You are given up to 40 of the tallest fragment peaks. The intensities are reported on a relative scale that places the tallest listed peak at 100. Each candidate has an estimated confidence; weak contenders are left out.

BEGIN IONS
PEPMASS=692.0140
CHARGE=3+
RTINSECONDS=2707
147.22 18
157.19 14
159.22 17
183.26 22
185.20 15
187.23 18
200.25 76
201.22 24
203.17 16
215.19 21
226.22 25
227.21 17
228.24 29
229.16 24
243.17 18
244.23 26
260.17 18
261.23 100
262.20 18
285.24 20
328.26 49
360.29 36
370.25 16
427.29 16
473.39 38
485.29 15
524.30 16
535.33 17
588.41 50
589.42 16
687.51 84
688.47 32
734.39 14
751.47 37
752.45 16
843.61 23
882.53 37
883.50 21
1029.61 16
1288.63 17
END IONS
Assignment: NLGIHSEMFSDGVVDLVNK [0.99]
Intensity explained: 67%
Bond coverage: 14 of 18
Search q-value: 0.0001
From protein: Uncharacterized protein LOC409180 isoform X1 (LOC409180, A0A7M7IMH5)
Taxon: Apis mellifera
Precursor neutral mass: 2073.020 Da
Assigned peaks:
* 261.23 = y2
* 687.51 = y6
* 200.25 = a2
* 588.41 = y5
* 473.39 = y4
* 882.53 = b8
* 751.47 = b7
* 360.29 = y3
* 688.47 = y6+i
* 228.24 = b2
* 244.23 = y2-NH3
* 843.61 = y8
* 883.50 = b8+i
* 285.24 = b3
* 243.17 = y2-H2O
* 147.22 = y1
* 535.33 = b5
* 1288.63 = b12
* 589.42 = y5+i
* 1029.61 = b9
* 752.45 = b7+i
* 734.39 = b7-NH3

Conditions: Sample organism: Apis mellifera. Recorded for this sample: material: hemocytes; extract: cell-surface tryptic shaving peptides. Enzyme: trypsin. Mass spectrometer Orbitrap Exploris 240, fragmentation HCD. The fragment scans are low resolution (about ±0.5 m/z).